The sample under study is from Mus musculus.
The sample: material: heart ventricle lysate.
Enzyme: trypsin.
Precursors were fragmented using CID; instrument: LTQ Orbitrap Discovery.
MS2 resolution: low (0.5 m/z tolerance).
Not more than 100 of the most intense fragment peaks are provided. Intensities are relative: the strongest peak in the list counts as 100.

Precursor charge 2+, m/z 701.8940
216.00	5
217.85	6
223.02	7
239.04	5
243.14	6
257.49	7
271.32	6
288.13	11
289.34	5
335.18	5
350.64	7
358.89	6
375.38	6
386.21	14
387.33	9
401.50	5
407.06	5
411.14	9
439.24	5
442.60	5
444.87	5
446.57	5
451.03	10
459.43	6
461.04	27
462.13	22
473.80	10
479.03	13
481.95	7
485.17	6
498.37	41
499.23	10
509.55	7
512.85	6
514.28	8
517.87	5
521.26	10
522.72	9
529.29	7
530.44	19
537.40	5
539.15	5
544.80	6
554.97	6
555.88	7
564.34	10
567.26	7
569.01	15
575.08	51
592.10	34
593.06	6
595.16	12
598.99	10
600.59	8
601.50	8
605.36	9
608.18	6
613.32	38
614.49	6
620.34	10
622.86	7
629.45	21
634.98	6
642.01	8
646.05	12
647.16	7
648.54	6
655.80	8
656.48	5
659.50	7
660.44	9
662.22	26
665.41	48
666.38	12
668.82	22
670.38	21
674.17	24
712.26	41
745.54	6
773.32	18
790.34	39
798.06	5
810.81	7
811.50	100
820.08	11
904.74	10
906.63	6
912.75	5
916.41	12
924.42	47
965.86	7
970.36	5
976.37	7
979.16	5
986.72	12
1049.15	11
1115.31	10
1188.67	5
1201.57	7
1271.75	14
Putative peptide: [Carbamidomethyl]-SGGGYIVVDPILR (about even)
Peaks accounted for:
- 288.13: y2
- 498.37: y4
- 613.32: y5
- 712.26: y6
- 811.50: y7
- 924.42: y8
- 1201.57: y11
- 479.03: b5
- 592.10: b6
- 790.34: b8
- 1115.31: b11
- 595.16: y5-H2O
- 461.04: b5-H2O
- 451.03: a5
- 499.23: y4 isotope
- 593.06: b6 isotope
- 614.49: y5 isotope